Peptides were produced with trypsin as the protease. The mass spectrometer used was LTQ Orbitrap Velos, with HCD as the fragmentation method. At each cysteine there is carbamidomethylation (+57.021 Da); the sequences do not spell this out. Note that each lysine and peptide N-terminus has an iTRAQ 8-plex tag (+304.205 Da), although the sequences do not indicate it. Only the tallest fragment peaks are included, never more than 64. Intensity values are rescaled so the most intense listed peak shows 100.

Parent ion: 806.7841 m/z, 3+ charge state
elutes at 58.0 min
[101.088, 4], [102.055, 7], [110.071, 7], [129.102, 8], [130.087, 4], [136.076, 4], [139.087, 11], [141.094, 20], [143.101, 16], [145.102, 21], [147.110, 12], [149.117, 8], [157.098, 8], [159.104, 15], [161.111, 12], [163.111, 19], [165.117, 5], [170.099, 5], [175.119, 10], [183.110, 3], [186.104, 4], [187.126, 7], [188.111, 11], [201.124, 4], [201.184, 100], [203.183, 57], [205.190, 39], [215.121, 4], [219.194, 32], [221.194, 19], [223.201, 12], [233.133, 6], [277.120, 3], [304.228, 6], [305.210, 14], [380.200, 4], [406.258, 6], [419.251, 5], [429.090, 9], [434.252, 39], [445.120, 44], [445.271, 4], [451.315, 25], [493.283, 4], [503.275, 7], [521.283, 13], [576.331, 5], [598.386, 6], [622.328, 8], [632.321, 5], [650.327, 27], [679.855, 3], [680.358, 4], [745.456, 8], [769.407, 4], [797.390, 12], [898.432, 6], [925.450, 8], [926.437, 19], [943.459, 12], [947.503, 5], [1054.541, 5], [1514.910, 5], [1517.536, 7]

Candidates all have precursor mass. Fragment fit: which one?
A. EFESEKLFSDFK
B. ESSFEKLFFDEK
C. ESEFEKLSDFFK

Answer: C (ESEFEKLSDFFK). Matches among the b and y ions: 7 for A, 3 for B and 9 for C.

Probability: 99%
Peaks accounted for:
451.315: y1+
598.386: y2+
745.456: y3+
947.503: y5+
434.252: b1+
521.283: b2+
650.327: b3+
797.390: b4+
926.437: b5+
503.275: b2-H2O+
632.321: b3-H2O+
406.258: a1+
493.283: a2+
622.328: a3+
769.407: a4+
898.432: a5+
102.055: imm. E
305.210: cleaved tag